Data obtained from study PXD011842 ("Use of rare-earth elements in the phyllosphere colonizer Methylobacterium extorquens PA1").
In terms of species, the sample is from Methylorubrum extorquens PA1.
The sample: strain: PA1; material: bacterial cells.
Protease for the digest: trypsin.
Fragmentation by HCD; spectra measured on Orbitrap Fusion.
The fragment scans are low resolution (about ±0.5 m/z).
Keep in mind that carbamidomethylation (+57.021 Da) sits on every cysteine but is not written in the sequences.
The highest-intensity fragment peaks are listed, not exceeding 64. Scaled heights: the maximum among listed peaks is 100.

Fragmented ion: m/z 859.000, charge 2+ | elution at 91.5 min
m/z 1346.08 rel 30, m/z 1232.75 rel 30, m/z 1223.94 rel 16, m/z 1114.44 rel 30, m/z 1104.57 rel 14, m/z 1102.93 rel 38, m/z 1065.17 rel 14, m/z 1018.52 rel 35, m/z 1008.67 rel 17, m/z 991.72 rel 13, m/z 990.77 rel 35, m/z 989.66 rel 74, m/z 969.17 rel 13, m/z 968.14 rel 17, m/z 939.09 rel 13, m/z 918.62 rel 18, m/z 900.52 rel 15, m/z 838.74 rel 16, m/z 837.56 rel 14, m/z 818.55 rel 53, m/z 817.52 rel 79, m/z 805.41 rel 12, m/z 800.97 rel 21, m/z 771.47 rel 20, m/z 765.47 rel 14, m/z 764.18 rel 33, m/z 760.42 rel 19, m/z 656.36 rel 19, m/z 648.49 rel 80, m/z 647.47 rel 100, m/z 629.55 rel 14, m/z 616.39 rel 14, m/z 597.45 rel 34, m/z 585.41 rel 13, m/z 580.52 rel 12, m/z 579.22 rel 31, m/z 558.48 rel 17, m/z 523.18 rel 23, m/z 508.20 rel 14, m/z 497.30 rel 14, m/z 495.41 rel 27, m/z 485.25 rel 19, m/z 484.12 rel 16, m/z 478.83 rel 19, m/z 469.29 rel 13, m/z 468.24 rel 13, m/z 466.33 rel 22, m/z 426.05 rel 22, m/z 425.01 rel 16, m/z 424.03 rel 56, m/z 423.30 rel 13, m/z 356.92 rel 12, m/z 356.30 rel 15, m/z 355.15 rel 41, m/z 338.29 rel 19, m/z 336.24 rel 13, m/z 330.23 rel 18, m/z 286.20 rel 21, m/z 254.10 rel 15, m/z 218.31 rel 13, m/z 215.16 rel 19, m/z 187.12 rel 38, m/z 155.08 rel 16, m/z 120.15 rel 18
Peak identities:
ion	m/z
y2 +YR	338.29
y5 +PLV	647.47
y6 +I	760.42
y7 +G	817.52
y8 +T	918.62
y9 +A	989.66
y9^2+	495.41
y11^2+ +EI	616.39
b2 +TI	215.16
b3 +A	286.20
b9	900.52
b4-18	355.15
b5-18	468.24
b6-18	597.45
a2	187.12
a8	771.47
y7 13C	818.55
y9 13C	990.77
Best hit: TIASLEIATGIPLVYR
Confidence: 99%
Modifications: none | Calculated monoisotopic mass: 1715.9822 Da | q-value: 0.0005 | Protein's organism: Methylorubrum extorquens | Order not fixed by the main ion series: T1-I2, S4-L5, E6-I7, P12-V14, Y15-R16